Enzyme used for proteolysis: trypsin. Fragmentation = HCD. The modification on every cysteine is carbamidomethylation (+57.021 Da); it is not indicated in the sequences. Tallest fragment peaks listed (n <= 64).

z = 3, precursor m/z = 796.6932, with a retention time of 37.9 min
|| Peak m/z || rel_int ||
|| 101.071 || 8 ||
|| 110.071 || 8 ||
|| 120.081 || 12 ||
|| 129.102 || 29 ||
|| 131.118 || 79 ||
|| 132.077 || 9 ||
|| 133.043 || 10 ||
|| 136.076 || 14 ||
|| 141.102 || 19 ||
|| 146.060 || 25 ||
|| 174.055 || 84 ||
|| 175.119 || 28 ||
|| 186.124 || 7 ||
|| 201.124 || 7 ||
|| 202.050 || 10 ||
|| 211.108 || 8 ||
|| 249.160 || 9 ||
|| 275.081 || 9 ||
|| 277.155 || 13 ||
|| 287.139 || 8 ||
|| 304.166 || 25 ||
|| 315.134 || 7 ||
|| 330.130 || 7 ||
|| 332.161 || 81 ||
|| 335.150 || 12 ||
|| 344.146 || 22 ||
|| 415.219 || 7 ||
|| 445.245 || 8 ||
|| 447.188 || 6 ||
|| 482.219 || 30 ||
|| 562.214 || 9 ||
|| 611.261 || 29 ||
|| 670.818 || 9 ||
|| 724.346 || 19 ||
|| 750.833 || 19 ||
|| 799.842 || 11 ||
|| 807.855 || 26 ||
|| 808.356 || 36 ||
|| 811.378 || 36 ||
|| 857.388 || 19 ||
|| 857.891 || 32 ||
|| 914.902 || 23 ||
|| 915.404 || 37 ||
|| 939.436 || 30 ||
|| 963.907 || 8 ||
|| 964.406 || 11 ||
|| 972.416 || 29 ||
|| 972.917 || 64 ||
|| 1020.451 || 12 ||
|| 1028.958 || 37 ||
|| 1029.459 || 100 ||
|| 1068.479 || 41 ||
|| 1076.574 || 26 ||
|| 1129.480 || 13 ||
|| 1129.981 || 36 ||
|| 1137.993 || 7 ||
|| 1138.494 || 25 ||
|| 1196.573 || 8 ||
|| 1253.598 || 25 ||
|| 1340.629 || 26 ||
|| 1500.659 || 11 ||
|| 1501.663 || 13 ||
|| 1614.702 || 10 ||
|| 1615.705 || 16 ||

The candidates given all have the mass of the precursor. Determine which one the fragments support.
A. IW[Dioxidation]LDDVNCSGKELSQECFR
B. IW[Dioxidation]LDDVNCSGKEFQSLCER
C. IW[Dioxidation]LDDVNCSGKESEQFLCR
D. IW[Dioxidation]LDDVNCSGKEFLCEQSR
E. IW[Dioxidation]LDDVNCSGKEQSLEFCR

IW[Dioxidation]LDDVNCSGKEQSLEFCR, labeled E.

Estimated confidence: strong
Assigned peaks: 175.119 is y1, 335.150 is y2, 482.219 is y3, 611.261 is y4, 724.346 is y5, 811.378 is y6, 939.436 is y7, 1068.479 is y8, 1196.573 is y9, 1253.598 is y10, 1340.629 is y11, 670.818 is y11^2+, 1500.659 is y12, 750.833 is y12^2+, 1614.702 is y13, 807.855 is y13^2+, 857.388 is y14^2+, 914.902 is y15^2+, 972.416 is y16^2+, 1028.958 is y17^2+, 1137.993 is y18^2+, 332.161 is b2, 445.245 is b3, 963.907 is y16-17^2+, 1020.451 is y17-17^2+, 1129.480 is y18-17^2+, 304.166 is a2, 186.124 is internal GK, 201.124 is internal SL, 275.081 is internal NC, 330.130 is internal DDV, 344.146 is internal LDD, 447.188 is internal W[Dioxidation]LD, 562.214 is internal W[Dioxidation]LDD, 101.071 is immonium Q, 120.081 is immonium F, 133.043 is immonium C(cam), 808.356 is y13^2+ isotope, 857.891 is y14^2+ isotope, 915.404 is y15^2+ isotope, 964.406 is y16-17^2+ isotope, 972.917 is y16^2+ isotope, 1501.663 is y12 isotope, 1615.705 is y13 isotope